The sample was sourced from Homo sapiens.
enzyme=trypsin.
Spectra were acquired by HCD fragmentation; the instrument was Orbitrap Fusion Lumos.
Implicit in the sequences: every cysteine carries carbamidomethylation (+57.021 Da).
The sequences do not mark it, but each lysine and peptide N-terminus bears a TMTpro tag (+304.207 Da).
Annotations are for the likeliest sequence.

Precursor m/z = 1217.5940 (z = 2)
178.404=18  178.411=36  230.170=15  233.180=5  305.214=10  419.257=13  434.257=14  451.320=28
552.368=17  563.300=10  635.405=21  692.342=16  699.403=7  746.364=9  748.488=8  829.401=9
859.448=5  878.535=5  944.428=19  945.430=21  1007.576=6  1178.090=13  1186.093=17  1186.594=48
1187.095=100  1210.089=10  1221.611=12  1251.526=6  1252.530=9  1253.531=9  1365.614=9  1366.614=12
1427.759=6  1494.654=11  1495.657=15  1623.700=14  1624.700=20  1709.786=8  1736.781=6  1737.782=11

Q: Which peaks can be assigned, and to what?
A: 305.21 [whole tag]; 434.26 [b1]; 451.32 [y1]; 552.37 [y2]; 563.30 [b2]; 635.41 [y3-CH4SO]; 692.34 [b3]; 699.40 [y3]; 748.49 [y4-CH4SO]; 829.40 [b4]; 944.43 [b5]; 945.43 [b5 isotope]; 1251.53 [b7]; 1252.53 [b7 isotope]; 1253.53 [b7 2nd isotope]

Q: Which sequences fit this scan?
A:
* EEEHDCFLEEIM(ox)TK - 0.99

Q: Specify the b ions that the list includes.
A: b1, b2, b3, b4, b5 and b7.

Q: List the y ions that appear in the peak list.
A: y1, y2 and y3.

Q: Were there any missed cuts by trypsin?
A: Zero.